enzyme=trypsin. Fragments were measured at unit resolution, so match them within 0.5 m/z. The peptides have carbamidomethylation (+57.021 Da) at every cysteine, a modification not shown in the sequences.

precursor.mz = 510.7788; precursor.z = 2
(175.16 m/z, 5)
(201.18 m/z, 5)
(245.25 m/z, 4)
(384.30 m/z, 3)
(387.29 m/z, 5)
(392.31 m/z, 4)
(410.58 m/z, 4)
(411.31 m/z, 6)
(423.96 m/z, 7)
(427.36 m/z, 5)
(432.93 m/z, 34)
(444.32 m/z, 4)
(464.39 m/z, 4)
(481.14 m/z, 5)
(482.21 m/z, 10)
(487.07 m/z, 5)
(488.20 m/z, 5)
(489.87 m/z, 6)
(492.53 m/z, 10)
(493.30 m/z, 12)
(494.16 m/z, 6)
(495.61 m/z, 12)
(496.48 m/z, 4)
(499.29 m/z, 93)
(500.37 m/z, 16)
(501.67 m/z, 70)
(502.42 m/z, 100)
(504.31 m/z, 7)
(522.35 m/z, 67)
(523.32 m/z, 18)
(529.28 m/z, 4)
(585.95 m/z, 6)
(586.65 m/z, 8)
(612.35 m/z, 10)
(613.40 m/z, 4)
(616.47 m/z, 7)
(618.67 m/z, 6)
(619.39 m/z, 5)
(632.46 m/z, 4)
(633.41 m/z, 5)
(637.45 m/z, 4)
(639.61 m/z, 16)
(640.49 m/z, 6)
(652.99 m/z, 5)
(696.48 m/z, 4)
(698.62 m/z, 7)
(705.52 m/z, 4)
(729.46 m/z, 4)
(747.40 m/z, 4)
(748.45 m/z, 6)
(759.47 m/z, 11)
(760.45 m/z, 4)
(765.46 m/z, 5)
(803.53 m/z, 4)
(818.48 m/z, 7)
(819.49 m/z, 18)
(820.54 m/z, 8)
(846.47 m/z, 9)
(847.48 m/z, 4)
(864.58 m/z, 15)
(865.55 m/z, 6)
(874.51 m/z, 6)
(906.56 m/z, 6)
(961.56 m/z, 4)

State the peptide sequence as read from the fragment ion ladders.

Given a precursor m/z of 510.7788 and a charge of 2+, the neutral mass equals 1019.543 Da.

We read the y series from the C-terminus, starting from water plus a proton (19.018):
y1 175.16: +156.14 = R
y 522.35: +347.19 = residues not identified by this step
y 637.45: +115.10 = D
y 765.46: +128.01 = K/Q
y 864.58: +99.12 = V
Step from the final y ion to the whole peptide (MH+): 155.97 = R

Series: b; read from: N-terminus; start: a proton (1.007):
b 384.30: +383.29 = residues not identified by this step
b 499.29: +114.99 = D
b 612.35: +113.06 = L/I
b 759.47: +147.12 = F
b 846.47: +87.00 = S
The whole peptide (MH+ - H2O) lies 156.07 above the last b ion, matching R

We match the spectrum to RVQDIFSR, calculated mass 1019.551 Da. Note that the steps do not separate L from I or K from Q.

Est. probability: 99%
Ion assignments: y1 = 175.16; y4 = 522.35; y5 = 637.45; y6 = 765.46; y7 = 864.58; y7^2 = 432.93; b3 = 384.30; b4 = 499.29; b5 = 612.35; b6 = 759.47; b7 = 846.47; y2-NH3 = 245.25; y3-NH3 = 392.31; y4-H2O = 504.31; y5-H2O = 619.39; y6-H2O = 747.40; y6-NH3 = 748.45; b4-NH3 = 482.21; a7 = 818.48; prec-H2O^2 = 501.67; b4+i = 500.37; y4+i = 523.32; b5+i = 613.40; b6+i = 760.45; y7+i = 865.55